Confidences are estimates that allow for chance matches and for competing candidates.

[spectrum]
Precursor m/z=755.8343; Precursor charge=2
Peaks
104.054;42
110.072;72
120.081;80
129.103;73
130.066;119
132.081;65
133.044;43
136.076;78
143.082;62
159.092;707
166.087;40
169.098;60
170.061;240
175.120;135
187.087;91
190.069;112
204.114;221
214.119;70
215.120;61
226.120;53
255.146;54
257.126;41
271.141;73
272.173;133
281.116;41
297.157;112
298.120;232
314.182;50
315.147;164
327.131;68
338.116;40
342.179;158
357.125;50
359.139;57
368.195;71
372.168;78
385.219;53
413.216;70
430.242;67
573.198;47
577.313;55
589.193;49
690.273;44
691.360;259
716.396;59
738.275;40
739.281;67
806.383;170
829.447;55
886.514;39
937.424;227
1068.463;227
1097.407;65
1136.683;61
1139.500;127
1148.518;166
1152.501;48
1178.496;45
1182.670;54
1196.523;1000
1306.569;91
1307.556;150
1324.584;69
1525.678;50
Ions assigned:
175.12  y1 +R
272.17  y2 +P
430.24  y4 +GT
577.31  y5 +F
691.36  y6 +N
806.38  y7 +D
937.42  y8 +M
1068.46  y9 +M
1139.50  y10 +A
1196.52  y11 +G
1324.58  y12 +Q
315.15  b2 +WQ
372.17  b3 +G
255.15  y2-NH3
413.22  y4-NH3
1306.57  y12-H2O
1307.56  y12-NH3
298.12  b2-NH3
257.13  internal QGA
104.05  imm(M)
120.08  imm(F)
159.09  imm(W)
Sequence: WQGAMMDNFGTPR (secure)
Modified residues: none
Chemical formula: C65H95N19O19S2
Share of listed intensity explained: 57%
Backbone bonds with an ion: 11 of 12

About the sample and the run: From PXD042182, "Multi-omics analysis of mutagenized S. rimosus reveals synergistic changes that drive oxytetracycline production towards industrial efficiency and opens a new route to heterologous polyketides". Taxonomy: Streptomyces rimosus subsp. rimosus. The protease used was trypsin. Analysis was carried out on Q Exactive HF. These are deconvoluted peaks, so an ion of higher charge, the precursor included, can appear at its 1+ m/z.